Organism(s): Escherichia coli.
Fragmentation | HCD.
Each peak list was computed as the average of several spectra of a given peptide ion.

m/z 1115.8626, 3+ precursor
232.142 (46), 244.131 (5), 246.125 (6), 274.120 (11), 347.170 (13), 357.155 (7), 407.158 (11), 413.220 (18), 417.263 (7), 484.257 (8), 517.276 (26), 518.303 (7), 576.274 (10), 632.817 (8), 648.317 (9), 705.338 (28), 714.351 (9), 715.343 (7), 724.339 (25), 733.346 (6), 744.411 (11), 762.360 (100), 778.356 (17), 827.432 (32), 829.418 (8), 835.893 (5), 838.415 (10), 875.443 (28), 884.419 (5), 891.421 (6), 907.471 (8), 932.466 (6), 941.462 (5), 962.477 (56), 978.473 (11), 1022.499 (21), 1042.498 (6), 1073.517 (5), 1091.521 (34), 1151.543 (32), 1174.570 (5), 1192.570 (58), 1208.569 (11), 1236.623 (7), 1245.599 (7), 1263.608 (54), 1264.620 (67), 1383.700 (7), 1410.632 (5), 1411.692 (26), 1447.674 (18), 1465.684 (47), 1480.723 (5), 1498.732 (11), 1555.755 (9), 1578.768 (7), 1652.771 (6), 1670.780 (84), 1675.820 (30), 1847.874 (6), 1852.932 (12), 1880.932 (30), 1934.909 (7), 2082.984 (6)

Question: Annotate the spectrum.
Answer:
* 232.142 = y2
* 246.125 = internal W(ox)A-CO
* 274.120 = internal W(ox)A
* 347.170 = y3
* 407.158 = internal FSGD
* 413.220 = internal PIW(ox)
* 417.263 = b3
* 484.257 = internal RTPE
* 517.276 = y5
* 576.274 = b9^2
* 632.817 = b10^2
* 648.317 = y6
* 705.338 = y7
* 714.351 = internal PIW(ox)ATE
* 715.343 = internal PIW(ox)ATE iso1
* 724.339 = y14-H2O^2
* 733.346 = y14^2
* 744.411 = b6
* 762.360 = y8
* 835.893 = b14^2
* 838.415 = y16^2
* 875.443 = y9
* 884.419 = b15^2
* 907.471 = b7
* 962.477 = y10
* 1022.499 = b8
* 1073.517 = y11-H2O
* 1091.521 = y11
* 1151.543 = b9
* 1174.570 = y12-H2O
* 1192.570 = y12
* 1236.623 = a10
* 1245.599 = y13-H2O
* 1263.608 = y13
* 1264.620 = b10
* 1383.700 = a11
* 1411.692 = b11
* 1447.674 = y14-H2O
* 1465.684 = y14
* 1480.723 = b12-H2O
* 1498.732 = b12
* 1555.755 = b13
* 1578.768 = y15
* 1652.771 = b14-H2O
* 1670.780 = b14
* 1675.820 = y16
* 1847.874 = y18
* 1852.932 = a16
* 1880.932 = b16
* 1934.909 = y19
* 2082.984 = b17

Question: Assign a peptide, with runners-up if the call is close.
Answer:
1. FLRTPEYDELFSGDPIW(ox)ATESIGGMGLDGR - 99%

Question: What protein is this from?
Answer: Formate acetyltransferase 1 (pflB, P09373), residues 318 to 347.